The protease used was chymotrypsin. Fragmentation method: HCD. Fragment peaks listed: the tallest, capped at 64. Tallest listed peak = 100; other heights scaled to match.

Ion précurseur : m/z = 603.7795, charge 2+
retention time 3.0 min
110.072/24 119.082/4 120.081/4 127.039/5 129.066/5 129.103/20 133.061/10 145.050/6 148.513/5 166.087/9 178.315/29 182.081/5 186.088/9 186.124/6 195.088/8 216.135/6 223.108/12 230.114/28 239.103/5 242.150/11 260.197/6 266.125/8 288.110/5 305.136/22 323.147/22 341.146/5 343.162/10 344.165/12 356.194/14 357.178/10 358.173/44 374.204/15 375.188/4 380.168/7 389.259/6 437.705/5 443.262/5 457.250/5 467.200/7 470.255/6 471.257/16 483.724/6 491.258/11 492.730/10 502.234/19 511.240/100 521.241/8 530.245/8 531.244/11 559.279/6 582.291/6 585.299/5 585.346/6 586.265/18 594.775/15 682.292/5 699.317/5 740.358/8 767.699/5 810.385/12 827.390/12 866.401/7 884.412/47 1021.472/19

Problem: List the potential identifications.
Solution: GQHGSGTGKSSGF (confidence 99%)

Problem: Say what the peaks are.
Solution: 166.09 y1+, 223.11 y2+, 582.29 y6+, 740.36 y8+, 827.39 y9+, 884.41 y10+, 1021.47 y11+, 511.24 y11++, 186.09 b2+, 323.15 b3+, 380.17 b4+, 467.20 b5+, 682.29 b8+, 810.39 b9+, 492.73 b11++, 521.24 b12++, 866.40 y10-H2O+, 502.23 y11-H2O++, 305.14 b3-H2O+, 483.72 b11-H2O++, 594.78 precursor-H2O++, 186.12 int GK, 195.09 int HG, 216.14 int KS, 266.13 int QH, 374.20 int TGKS, 110.07 immonium H, 120.08 immonium F